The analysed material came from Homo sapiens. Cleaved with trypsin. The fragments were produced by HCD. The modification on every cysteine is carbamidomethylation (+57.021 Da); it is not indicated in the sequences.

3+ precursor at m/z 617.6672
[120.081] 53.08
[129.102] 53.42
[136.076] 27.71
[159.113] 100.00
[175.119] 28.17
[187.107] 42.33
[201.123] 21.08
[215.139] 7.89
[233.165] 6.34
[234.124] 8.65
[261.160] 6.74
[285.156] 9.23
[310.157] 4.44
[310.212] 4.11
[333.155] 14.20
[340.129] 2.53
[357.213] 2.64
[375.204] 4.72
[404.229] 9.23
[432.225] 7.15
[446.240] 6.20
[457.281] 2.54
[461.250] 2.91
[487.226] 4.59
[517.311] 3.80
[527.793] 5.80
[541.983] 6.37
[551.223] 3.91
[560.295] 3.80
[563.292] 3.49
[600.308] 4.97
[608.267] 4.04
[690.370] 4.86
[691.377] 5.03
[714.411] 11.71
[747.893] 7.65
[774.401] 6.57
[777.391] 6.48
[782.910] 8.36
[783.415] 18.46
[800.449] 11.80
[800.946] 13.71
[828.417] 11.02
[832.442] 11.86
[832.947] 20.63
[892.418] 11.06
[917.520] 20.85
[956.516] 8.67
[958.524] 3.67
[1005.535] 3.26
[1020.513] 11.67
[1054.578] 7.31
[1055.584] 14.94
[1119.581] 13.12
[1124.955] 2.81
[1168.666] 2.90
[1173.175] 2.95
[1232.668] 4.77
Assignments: 175.119 is y1+ +R, 551.223 is y4+ +M[Oxidation]ND, 777.391 is y6+ +LL, 892.418 is y7+ +D, 1020.513 is y8+ +K, 1119.581 is y9+ +V, 560.295 is y9++, 1232.668 is y10+ +I, 690.370 is y11++ +F, 782.910 is y13++ +AN, 832.442 is y14++ +V, 187.107 is b2+ +SV, 357.213 is b4+ +VA, 487.226 is y4-CH4SO+, 828.417 is y7-CH4SO+, 956.516 is y8-CH4SO+, 774.401 is y13-NH3++, 800.449 is y14-CH4SO++, 600.308 is b6-H2O+, 1055.584 is b10-H2O+, 1168.666 is b11-H2O+, 159.113 is a2+, 233.165 is internal-FI-CO, 261.160 is internal-FI, 285.156 is internal-VAN, 333.155 is internal-ANF, 375.204 is internal-NFI, 432.225 is internal-VANF, 446.240 is internal-ANFI, 120.081 is immonium F, 783.415 is y13++ iso1, 800.946 is y14-CH4SO++ iso1, 832.947 is y14++ iso1
Likeliest peptide: SVVANFIVKDLLM[Oxidation]NDR with an M+1 precursor
Conf.: 90%
Modified residues: oxidation on M13; Calculated mass: 1848.9768 Da; Share of listed intensity explained: 67%; Backbone bonds with an ion: 11 of 15; Order not fixed by the main ion series: S1-V2, M13-D15